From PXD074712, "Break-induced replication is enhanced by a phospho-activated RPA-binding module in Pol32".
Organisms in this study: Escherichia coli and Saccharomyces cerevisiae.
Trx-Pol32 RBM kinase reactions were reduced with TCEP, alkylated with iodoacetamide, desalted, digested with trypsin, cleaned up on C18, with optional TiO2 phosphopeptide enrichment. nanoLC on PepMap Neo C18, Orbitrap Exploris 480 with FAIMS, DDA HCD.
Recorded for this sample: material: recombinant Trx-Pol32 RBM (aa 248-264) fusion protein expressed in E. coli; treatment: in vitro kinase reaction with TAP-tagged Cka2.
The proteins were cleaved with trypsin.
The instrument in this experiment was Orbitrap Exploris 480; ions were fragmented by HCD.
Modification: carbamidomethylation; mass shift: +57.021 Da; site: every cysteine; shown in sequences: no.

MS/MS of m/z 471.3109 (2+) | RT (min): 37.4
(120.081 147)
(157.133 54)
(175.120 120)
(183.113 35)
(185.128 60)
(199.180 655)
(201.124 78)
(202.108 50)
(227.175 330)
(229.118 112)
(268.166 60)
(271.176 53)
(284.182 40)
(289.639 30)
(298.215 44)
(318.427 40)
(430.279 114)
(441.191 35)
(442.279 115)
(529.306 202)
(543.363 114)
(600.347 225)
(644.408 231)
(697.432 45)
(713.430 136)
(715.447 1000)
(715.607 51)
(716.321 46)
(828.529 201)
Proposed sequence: ILATLAALR
Estimated probability: 0.99
Monoisotopic mass: 940.6070 Da
Bond coverage: 6 of 8
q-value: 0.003
From protein: UDP-N-acetylmuramate--L-alanyl-gamma-D-glutamyl-meso-2,6-diaminoheptandioate ligase (mpl, P37773)
Position in protein: 337-345
Observed mass: 940.607 Da
Residues whose order the peaks leave open: A6-L8
Fragment ions:
175.120 y1
430.279 y4
543.363 y5
644.408 y6
715.447 y7
828.529 y8
227.175 b2
298.215 b3
271.176 y2-NH3
697.432 y7-H2O
199.180 a2
157.133 internal-LA-CO
185.128 internal-LA